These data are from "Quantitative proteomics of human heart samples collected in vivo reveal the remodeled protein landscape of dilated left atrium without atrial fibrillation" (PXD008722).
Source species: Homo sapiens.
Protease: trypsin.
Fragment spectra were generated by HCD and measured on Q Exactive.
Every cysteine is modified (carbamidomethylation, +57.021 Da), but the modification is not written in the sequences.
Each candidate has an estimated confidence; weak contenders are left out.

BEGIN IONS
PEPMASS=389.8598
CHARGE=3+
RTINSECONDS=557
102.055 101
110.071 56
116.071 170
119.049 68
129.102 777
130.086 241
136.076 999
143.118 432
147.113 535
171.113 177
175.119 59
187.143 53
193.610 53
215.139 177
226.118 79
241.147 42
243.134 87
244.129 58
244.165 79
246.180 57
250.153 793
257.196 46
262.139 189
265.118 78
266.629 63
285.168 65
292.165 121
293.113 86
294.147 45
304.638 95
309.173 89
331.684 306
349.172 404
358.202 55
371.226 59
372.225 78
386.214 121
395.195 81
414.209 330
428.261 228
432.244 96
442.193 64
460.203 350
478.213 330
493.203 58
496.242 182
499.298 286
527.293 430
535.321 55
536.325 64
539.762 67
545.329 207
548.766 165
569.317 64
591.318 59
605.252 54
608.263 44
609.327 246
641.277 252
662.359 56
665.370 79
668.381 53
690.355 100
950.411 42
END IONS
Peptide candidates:
1) AGREIYESDK - very high
Monoisotopic mass: 1166.5568 Da
Precursor mass error: +0.7 ppm
Backbone bonds with an ion: 8 of 9
Order not shown by the fragments: G2-R3
Assignments: y1 at 147.11; y2 at 262.14; y3 at 349.17; y4 at 478.21; y5 at 641.28; y9(2+) at 548.77; b3 at 285.17; b4 at 414.21; b5 at 527.29; b6 at 690.36; y1-H2O at 129.10; y1-NH3 at 130.09; y2-H2O at 244.13; y4-H2O at 460.20; y9-H2O(2+) at 539.76; a4 at 386.21; a5 at 499.30; a6 at 662.36; int EI-CO at 215.14; int EI at 243.13; int YE-CO at 265.12; int YE at 293.11; immonium E at 102.06; immonium Y at 136.08